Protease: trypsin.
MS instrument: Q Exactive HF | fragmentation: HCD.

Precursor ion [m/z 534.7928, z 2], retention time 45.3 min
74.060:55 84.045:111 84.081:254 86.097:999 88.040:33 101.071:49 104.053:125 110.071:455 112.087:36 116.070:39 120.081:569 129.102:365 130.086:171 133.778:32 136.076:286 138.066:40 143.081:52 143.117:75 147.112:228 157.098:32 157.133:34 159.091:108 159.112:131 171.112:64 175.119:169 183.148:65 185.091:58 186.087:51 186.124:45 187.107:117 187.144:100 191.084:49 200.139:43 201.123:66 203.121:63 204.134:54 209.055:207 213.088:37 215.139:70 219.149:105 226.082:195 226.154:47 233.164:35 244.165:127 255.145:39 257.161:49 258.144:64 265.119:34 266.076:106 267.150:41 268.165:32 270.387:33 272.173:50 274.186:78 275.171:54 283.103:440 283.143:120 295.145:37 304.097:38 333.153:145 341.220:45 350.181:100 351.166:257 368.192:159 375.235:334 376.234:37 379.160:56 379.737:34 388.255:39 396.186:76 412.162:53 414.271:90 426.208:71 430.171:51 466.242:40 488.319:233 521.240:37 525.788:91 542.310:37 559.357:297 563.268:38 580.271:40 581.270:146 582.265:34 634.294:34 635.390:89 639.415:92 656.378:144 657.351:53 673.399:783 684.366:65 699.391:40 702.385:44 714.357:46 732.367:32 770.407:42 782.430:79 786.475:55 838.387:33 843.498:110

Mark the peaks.
y1 175.119
y2 274.186
y3 375.235
y4 488.319
y5 559.357
y6 673.399
y7 786.475
y8 843.498
b2 226.082
b3 283.103
b4 396.186
b6 581.270
y2-NH3 257.161
y6-NH3 656.378
b2-NH3 209.055
b3-NH3 266.076
b4-NH3 379.160
a1 84.045
a4 368.192
prec-H2O++ 525.788
int GI-CO 143.117
int GI 171.112
int NA 186.087
int IT-CO 187.144
int TV 201.123
int IT 215.139
T immonium 74.060
L/I immonium 86.097
Q immonium 101.071
R-NH3 immonium 112.087

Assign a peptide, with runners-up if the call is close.
[-17.0265]-QNGINAITVR
Conf.: very high